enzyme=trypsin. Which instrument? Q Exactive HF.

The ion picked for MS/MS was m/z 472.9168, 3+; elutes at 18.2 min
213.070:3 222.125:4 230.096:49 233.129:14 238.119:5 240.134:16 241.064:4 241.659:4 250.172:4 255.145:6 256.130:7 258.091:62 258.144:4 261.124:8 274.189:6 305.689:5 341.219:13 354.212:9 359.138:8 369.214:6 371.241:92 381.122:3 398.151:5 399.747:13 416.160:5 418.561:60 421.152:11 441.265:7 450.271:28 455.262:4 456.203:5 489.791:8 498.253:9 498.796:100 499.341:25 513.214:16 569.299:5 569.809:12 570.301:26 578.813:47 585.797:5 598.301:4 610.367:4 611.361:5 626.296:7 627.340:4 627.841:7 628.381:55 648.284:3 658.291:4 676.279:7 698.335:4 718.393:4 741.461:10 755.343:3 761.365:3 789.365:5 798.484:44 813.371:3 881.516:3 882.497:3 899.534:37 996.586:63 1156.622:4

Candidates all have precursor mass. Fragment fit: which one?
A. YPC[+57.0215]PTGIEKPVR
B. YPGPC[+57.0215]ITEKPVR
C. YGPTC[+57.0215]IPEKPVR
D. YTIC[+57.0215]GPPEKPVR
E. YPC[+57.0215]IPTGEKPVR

(A)

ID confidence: 99%
Fragment assignments: y2 = 274.189 | y3 = 371.241 | y4 = 499.341 | y4++ = 250.172 | y5 = 628.381 | y6 = 741.461 | y7 = 798.484 | y7++ = 399.747 | y8 = 899.534 | y8++ = 450.271 | y9 = 996.586 | y9++ = 498.796 | y10 = 1156.622 | y10++ = 578.813 | y11++ = 627.340 | y11+++ = 418.561 | b2 = 261.124 | b3 = 421.152 | b6 = 676.279 | b7 = 789.365 | y3-NH3 = 354.212 | y4-NH3++ = 241.659 | y5-H2O = 610.367 | y5-H2O++ = 305.689 | y8-H2O = 881.516 | y8-H2O++ = 441.265 | y9-H2O++ = 489.791 | y10-H2O++ = 569.809 | y10-NH3++ = 570.301 | a2 = 233.129 | a6 = 648.284 | a7 = 761.365 | int(PC[+57.0215]-CO) = 230.096 | int(PTG-H2O) = 238.119 | int(EK-H2O) = 240.134 | int(PTG) = 256.130 | int(PC[+57.0215]) = 258.091 | int(EK) = 258.144 | int(C[+57.0215]PT) = 359.138 | int(PTGI) = 369.214 | int(C[+57.0215]PTG) = 416.160 | int(PC[+57.0215]PTG) = 513.214 | int(PC[+57.0215]PTGI) = 626.296